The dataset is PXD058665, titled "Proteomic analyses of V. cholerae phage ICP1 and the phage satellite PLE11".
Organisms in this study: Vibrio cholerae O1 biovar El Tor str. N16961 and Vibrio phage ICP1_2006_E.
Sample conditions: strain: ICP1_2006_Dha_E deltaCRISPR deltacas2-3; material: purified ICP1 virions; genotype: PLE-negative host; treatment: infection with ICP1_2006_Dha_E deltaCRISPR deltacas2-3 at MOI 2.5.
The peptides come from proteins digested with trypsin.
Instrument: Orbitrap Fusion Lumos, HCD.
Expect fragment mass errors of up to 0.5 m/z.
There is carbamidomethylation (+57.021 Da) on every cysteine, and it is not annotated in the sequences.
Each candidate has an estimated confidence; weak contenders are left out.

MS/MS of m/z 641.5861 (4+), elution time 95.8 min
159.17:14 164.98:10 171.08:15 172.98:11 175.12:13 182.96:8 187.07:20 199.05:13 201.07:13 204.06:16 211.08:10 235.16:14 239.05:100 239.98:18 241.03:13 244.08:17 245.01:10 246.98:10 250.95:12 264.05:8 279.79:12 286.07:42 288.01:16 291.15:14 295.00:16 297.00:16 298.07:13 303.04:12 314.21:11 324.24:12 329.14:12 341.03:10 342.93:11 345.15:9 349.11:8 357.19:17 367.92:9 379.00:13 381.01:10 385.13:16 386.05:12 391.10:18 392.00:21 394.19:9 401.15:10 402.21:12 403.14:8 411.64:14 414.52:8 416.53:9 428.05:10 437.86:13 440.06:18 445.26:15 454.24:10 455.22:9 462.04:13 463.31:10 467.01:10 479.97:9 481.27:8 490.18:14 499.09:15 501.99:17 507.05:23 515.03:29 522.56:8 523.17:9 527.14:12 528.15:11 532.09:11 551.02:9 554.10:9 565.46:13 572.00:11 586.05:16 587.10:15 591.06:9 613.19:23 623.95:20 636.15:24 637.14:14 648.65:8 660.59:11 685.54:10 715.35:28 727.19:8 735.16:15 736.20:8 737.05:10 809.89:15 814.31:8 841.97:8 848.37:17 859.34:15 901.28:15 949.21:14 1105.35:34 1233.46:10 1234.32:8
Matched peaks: 204.06 [y_2+], 291.15 [y_3+], 392.00 [y_4+], 507.05 [y_5+], 636.15 [y_6+], 735.16 [y_7+], 848.37 [y_8+], 949.21 [y_9+], 1105.35 [y_11+], 1233.46 [y_12+], 809.89 [y_15++], 859.34 [y_16++], 171.08 [b_2+], 286.07 [b_3+], 357.19 [b_4+], 1234.32 [y_12+ isotope]
Candidate sequences:
* LGDAVDFQVFTHKGVTLVEDTSGK, 0.99
Share of listed intensity explained: 21%
Bonds covered: 15 of 23
Protein match: Putative major head protein (ORF122, F1D1E5)
Location: 240-263